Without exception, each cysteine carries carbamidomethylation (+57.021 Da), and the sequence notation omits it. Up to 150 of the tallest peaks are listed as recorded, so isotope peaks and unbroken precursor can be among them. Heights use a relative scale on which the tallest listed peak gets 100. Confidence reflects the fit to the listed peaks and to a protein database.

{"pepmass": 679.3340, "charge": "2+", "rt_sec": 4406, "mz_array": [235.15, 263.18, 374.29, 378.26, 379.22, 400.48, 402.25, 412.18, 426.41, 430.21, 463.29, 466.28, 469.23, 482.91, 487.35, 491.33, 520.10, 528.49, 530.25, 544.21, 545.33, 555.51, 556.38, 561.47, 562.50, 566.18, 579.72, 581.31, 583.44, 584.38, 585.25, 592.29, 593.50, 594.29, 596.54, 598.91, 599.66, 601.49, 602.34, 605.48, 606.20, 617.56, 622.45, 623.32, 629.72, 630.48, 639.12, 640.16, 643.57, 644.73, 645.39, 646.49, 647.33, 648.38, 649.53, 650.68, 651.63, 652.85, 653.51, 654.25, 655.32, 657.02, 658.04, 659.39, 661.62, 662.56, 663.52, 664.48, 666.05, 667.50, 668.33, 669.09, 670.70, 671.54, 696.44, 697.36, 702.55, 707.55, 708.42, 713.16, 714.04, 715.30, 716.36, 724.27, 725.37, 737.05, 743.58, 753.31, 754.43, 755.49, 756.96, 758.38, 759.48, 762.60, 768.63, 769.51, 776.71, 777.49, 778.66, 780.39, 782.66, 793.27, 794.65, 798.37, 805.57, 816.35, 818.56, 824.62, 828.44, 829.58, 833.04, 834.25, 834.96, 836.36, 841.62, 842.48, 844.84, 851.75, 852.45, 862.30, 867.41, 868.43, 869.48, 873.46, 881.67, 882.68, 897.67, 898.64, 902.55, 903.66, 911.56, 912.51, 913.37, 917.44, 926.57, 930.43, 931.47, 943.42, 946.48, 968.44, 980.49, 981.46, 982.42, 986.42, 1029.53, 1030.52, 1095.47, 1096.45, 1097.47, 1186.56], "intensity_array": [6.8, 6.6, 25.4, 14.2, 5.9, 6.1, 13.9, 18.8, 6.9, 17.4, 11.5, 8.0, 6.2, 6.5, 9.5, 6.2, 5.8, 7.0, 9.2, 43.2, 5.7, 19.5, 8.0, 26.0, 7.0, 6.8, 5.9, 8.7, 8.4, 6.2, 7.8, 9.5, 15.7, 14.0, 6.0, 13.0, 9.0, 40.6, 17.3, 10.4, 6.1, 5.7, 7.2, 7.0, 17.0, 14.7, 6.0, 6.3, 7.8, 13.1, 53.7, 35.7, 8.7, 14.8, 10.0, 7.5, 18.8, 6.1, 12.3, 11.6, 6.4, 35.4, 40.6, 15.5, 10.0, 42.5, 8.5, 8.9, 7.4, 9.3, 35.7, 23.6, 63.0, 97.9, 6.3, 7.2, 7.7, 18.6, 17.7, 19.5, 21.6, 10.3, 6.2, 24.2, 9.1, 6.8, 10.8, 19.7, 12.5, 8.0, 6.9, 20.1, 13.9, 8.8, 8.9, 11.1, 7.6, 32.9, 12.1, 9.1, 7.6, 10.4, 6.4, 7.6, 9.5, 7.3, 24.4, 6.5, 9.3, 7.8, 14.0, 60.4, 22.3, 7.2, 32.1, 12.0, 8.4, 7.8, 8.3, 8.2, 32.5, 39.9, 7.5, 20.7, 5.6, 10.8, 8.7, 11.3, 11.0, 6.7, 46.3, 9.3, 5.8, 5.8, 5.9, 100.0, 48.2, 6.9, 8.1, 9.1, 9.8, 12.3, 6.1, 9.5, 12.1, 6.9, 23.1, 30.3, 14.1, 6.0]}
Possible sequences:
#1 VYDINGDGYITK, 99%
Formula: C61H92N14O21; Monoisotopic mass: 1356.6561 Da; Error: -2.0 ppm; Observed mass: 1356.653 Da
Explained peaks: 581.31: y5; 696.44: y6 +D; 753.31: y7 +G; 867.41: y8 +N; 980.49: y9 +I; 1095.47: y10 +D; 263.18: b2 +VY; 378.26: b3 +D; 491.33: b4 +I; 605.48: b5 +N; 662.56: b6 +G; 777.49: b7 +D; 834.25: b8 +G; 816.35: b8-18; 235.15: a2; 463.29: a4; 670.70: prec-18^2; 663.52: b6 13C; 754.43: y7 13C; 778.66: b7 13C

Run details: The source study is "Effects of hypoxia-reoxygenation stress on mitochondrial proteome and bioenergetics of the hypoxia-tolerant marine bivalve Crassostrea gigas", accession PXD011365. This sample is of Magallana gigas origin. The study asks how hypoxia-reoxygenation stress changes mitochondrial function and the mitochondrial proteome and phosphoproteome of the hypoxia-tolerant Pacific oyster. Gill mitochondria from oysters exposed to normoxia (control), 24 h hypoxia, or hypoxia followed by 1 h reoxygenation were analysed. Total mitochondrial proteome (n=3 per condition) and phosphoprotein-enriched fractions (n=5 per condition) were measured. Recorded for this sample: material: gill mitochondria; extract: phosphoprotein-enriched mitochondrial proteins. Protease for the digest: trypsin. Frag. method: CID. Fragment masses are of low resolution, good to about 0.5 m/z.